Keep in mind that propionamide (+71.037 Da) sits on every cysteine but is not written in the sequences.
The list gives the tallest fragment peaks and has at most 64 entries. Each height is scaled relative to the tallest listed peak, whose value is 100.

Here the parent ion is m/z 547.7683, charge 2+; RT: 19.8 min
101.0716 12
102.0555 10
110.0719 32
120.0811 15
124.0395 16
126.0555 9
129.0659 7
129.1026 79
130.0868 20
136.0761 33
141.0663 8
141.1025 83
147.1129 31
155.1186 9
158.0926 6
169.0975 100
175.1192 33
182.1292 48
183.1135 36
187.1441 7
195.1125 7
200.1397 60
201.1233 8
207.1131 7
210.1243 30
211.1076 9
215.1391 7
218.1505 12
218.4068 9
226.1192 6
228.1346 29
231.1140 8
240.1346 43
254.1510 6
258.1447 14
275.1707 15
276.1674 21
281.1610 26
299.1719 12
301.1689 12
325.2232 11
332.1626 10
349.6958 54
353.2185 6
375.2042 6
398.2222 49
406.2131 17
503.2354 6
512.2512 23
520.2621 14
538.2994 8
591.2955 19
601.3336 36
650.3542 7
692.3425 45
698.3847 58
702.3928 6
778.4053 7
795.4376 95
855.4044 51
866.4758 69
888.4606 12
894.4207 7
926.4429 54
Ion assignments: 147.1129: y1 +K | 218.1505: y2 +A | 275.1707: y3 +G | 406.2131: y4 +M | 591.2955: y6 +AN | 692.3425: y7 +T | 855.4044: y8 +Y | 926.4429: y9 +A | 512.2512: y10(2+) +P | 169.0975: b2 +AP | 240.1346: b3 +A | 129.1026: y1-H2O | 130.0868: y1-NH3 | 200.1397: y2-H2O | 201.1233: y2-NH3 | 258.1447: y3-NH3 | 141.1025: a2 | 332.1626: internal PAY | 136.0761: immonium Y
Interpretation: APAYTANMGAK
Confidence in the match: almost certain
Chemical formula: C47H75N13O15S
Theoretical neutral mass: 1093.5226 Da
Error: -0.5 ppm
Backbone bonds with an ion: 9 of 10
Observed mass: 1093.522 Da
Order not shown by the fragments: A6-N7

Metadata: enzyme=trypsin. Mass spectrometer: Q Exactive.